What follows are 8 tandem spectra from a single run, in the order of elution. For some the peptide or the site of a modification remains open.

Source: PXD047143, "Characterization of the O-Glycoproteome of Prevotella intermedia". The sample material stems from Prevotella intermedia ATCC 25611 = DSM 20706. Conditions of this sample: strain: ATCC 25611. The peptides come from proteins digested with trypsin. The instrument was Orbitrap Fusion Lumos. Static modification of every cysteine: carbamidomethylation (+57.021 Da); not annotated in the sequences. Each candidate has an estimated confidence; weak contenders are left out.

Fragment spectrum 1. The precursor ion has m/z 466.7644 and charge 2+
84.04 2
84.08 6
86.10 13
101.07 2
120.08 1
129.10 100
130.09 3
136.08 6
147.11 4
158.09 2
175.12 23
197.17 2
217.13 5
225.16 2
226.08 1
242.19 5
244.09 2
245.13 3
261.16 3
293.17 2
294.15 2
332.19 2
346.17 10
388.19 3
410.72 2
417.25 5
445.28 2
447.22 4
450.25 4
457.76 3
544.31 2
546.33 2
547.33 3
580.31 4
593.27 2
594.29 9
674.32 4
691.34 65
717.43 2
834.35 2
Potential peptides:
1) LKPFE[Methyl]ER (confidence 45%)
2) LKPFEE[Methyl]R (confidence 45%)
The peaks do not settle the modification site.
Assigned peaks, assuming the first:
175.12  y1 +R
447.22  y3 +E[Methyl]E
594.29  y4 +F
691.34  y5 +P
346.17  y5++
242.19  b2 +LK
158.09  y1-NH3
674.32  y5-NH3
225.16  b2-NH3
457.76  parent-H2O++
217.13  internal-PF-CO
245.13  internal-PF
388.19  internal-PFE[Methyl]
84.04  imm. E-H2O
84.08  imm. K-NH3
86.10  imm. L/I
120.08  imm. F

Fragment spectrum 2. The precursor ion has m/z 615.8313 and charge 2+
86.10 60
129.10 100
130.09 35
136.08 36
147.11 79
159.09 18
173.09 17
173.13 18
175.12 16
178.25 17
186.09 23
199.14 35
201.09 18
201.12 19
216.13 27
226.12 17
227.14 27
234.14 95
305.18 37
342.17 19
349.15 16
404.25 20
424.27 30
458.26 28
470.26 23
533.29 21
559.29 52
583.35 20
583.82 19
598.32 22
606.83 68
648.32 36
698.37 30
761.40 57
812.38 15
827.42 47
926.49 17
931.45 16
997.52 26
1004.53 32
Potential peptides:
1) [Delta:H(2)C(2)]-LSDKLDEVASK (confidence 50%)
Assigned peaks:
147.11  y1 +K
234.14  y2 +S
305.18  y3 +A
404.25  y4 +V
533.29  y5 +E
648.32  y6 +D
761.40  y7 +L
1004.53  y9 +DK
227.14  b2 +[Delta:H(2)C(2)]-LS
342.17  b3 +D
470.26  b4 +K
583.35  b5 +L
698.37  b6 +D
827.42  b7 +E
926.49  b8 +V
997.52  b9 +A
129.10  y1-H2O
130.09  y1-NH3
216.13  y2-H2O
199.14  a2
606.83  parent-H2O++
86.10  imm. L/I

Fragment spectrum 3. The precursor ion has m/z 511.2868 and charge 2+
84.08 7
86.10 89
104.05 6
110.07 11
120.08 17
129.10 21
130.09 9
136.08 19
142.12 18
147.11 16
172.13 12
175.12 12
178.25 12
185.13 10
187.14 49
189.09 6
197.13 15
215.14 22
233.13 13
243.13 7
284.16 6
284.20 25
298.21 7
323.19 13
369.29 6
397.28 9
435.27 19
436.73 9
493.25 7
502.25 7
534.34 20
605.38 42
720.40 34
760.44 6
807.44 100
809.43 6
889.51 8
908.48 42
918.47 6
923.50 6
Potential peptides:
1) ITSN[Deamidated]AVLFR (confidence 99%)
Assigned peaks:
175.12  y1 +R
435.27  y3 +LF
534.34  y4 +V
605.38  y5 +A
720.40  y6 +N[Deamidated]
807.44  y7 +S
908.48  y8 +T
215.14  b2 +IT
197.13  b2-H2O
284.16  b3-H2O
187.14  a2
189.09  internal-TS
284.20  internal-AVL
86.10  imm. L/I
120.08  imm. F

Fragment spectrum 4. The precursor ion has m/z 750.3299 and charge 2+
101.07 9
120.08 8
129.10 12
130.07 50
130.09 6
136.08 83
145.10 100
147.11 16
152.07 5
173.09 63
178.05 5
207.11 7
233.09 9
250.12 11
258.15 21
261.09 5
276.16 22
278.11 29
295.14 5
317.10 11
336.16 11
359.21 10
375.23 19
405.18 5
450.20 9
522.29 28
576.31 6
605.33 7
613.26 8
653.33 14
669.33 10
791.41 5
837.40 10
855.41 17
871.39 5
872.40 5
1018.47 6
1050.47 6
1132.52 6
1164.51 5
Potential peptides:
1) TAYNYW[Dioxidation]M[Oxidation]FVEK (confidence 55%)
Assigned peaks:
147.11  y1 +K
276.16  y2 +E
375.23  y3 +V
522.29  y4 +F
669.33  y5 +M[Oxidation]
1050.47  y7 +YW[Dioxidation]
1164.51  y8 +N
173.09  b2 +TA
336.16  b3 +Y
450.20  b4 +N
613.26  b5 +Y
129.10  y1-H2O
130.09  y1-NH3
258.15  y2-H2O
605.33  y5-CH4SO
145.10  a2
250.12  internal-YN-CO
278.11  internal-YN
120.08  imm. F
136.08  imm. Y

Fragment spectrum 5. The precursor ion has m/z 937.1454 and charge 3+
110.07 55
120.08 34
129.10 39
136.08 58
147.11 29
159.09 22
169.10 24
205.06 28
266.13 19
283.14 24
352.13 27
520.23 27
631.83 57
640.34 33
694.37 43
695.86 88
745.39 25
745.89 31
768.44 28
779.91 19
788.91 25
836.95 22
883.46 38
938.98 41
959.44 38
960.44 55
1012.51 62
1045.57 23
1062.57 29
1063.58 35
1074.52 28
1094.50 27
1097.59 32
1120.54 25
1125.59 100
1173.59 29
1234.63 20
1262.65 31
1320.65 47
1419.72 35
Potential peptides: no confident match

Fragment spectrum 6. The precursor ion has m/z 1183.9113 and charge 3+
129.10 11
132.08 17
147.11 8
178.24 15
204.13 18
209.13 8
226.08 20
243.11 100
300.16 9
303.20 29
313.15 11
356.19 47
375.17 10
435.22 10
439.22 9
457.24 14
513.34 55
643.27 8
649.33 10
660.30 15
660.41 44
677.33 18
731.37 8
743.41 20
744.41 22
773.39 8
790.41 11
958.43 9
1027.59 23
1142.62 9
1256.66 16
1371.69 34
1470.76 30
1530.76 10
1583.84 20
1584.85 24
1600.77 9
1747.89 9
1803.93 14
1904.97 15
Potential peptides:
1) KVEPNYPVEATAAEIM[Oxidation]LSDGKYTEALSWYEK via the M+1 peak (confidence 40%)
2) KVEPNYPVEATAAEIMLSDGKYTEALSW[Oxidation]YEK via the M+1 peak (confidence 10%)
The peaks do not settle the modification site.
Assigned peaks, assuming the first:
147.11  y1 +K
439.22  y3 +YE
313.15  y4++ +W
731.37  b6
129.10  y1-H2O
677.33  b13-NH3++

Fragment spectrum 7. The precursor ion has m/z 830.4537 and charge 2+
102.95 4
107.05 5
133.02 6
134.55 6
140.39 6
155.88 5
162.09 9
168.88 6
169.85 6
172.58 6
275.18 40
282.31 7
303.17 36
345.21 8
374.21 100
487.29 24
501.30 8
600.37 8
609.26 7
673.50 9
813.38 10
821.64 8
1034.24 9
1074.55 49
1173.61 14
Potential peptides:
1) [Delta:H(2)C(2)]-LYAIVPDDFVGVTPK (confidence 85%)
Assigned peaks:
345.21  y3 +TPK
501.30  y5 +GV
600.37  y6 +V
1074.55  y10
1173.61  y11 +V
303.17  b2 +[Delta:H(2)C(2)]-LY
374.21  b3 +A
487.29  b4 +I
275.18  a2

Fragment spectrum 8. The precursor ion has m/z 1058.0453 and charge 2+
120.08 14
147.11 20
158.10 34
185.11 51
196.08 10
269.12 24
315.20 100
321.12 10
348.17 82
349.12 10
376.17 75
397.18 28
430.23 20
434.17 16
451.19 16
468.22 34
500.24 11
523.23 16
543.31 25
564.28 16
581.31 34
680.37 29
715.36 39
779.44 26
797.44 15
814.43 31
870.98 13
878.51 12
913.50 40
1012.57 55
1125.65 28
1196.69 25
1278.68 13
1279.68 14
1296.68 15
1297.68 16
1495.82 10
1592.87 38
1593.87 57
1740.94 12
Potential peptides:
1) [Delta:H(2)C(2)]-WYFPGNQAIVVVGDIDPAK (confidence 85%)
Assigned peaks:
147.11  y1 +K
315.20  y3 +PA
430.23  y4 +D
543.31  y5 +I
715.36  y7 +GD
814.43  y8 +V
913.50  y9 +V
1012.57  y10 +V
1125.65  y11 +I
1196.69  y12 +A
1495.82  y15 +GNQ
1592.87  y16 +P
376.17  b2 +[Delta:H(2)C(2)]-WY
523.23  b3 +F
185.11  a1
348.17  a2
269.12  internal-PGN
397.18  internal-PGNQ
468.22  internal-PGNQA
581.31  internal-PGNQAI
120.08  imm. F
1593.87  y16 M+1